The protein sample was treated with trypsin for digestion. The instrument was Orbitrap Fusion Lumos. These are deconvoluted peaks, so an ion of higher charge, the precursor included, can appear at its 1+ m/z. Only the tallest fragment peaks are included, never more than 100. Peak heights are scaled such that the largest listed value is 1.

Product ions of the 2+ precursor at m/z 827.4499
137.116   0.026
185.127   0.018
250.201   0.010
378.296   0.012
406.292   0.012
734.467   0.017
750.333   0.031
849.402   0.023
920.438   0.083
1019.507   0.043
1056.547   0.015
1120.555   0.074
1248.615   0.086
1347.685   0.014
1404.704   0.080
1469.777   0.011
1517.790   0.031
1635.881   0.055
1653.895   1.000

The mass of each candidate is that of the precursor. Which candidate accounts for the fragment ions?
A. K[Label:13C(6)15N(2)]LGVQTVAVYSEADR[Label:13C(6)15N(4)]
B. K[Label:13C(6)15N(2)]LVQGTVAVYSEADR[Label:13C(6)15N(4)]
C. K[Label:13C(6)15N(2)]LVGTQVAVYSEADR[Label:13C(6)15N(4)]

A fits best.

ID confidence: very high
Matched peaks: 1653.895 -> precursor | 1248.615 -> y11 | 920.438 -> y8 | 1404.704 -> y13 | 1120.555 -> y10 | 1019.507 -> y9 | 750.333 -> y6 | 1517.790 -> y14 | 849.402 -> y7 | 185.127 -> y1 | 734.467 -> b7 | 1347.685 -> y12 | 406.292 -> b4 | 378.296 -> a4 | 1469.777 -> b14 | 250.201 -> b2